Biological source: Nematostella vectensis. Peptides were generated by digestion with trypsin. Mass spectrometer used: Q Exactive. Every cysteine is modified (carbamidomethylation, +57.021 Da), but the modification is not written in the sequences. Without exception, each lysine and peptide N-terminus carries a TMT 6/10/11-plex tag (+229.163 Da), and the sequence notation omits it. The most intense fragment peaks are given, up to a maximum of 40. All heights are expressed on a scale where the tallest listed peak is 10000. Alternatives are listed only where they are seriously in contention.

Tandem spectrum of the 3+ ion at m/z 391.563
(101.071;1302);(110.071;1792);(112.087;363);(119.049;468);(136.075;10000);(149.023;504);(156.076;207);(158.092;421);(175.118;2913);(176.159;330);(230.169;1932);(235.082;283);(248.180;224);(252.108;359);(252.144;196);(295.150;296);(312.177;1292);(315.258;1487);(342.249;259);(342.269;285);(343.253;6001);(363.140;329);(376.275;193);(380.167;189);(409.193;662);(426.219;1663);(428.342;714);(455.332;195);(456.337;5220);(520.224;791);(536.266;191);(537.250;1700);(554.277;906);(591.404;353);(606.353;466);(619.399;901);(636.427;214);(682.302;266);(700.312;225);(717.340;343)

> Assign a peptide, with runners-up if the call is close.
LLYQNHR
P(correct): 99%

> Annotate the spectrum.
- 136.075: imm Y
- 343.253: b1
- 456.337: b2
- 175.118: y1
- 230.169: tag ion
- 110.071: imm H
- 537.250: y4-NH3
- 426.219: y3
- 315.258: a1
- 101.071: imm Q
- 312.177: y2
- 554.277: y4
- 619.399: b3
- 428.342: a2
- 409.193: y3-NH3
- 158.092: y1-NH3
- 112.087: imm R-NH3
- 252.108: int. NH
- 591.404: a3
- 717.340: y5
- 295.150: y2-NH3
- 700.312: y5-NH3
- 536.266: y4-H2O
- 380.167: int. QNH

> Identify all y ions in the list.
y1, y2, y3, y4 and y5.

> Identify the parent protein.
LamG-like jellyroll fold domain-containing protein (NEMVEDRAFT_v1g238642, A7RIY7), residues 287 to 293.